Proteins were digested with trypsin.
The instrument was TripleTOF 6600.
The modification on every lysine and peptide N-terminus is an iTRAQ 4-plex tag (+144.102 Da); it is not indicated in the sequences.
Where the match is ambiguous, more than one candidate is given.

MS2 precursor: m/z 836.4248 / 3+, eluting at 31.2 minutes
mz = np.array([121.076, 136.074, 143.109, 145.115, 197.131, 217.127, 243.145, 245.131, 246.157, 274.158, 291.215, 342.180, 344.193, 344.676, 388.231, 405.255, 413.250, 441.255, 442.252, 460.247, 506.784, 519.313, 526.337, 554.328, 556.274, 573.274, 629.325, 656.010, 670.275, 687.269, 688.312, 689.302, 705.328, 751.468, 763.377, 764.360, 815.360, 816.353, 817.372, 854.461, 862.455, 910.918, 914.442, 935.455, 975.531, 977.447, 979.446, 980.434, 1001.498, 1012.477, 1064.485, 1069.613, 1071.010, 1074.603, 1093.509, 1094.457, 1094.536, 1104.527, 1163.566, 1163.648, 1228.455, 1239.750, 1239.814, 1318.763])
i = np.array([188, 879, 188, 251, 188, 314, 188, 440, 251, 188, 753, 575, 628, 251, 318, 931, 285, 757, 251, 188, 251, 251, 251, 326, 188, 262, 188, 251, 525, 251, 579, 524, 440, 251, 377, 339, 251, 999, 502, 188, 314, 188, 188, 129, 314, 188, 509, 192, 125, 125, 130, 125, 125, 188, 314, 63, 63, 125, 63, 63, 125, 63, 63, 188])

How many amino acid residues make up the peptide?
It contains 19 residues.

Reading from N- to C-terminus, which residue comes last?
Lysine, i.e. K.

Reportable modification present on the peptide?
No reportable modification.

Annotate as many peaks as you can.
{"291.215": "y1 +K", "405.255": "y2 +N", "519.313": "y3 +N", "763.377": "y5 +DE", "862.455": "y6 +V", "975.531": "y7 +I", "1074.603": "y8 +V", "1318.763": "y10 +PF", "274.158": "b1 +E", "573.274": "b4 +NAN", "688.312": "b5 +D", "816.353": "b6 +Q", "979.446": "b7 +Y", "388.231": "y2-NH3", "556.274": "b4-NH3", "670.275": "b5-H2O", "246.157": "a1", "245.131": "int PF", "342.180": "int PPF", "441.255": "int PPFV", "136.074": "imm(Y)", "442.252": "int PPFV M+1", "980.434": "b7 M+1"}

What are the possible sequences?
ENANDQYLPPFVIVDENNK [99%]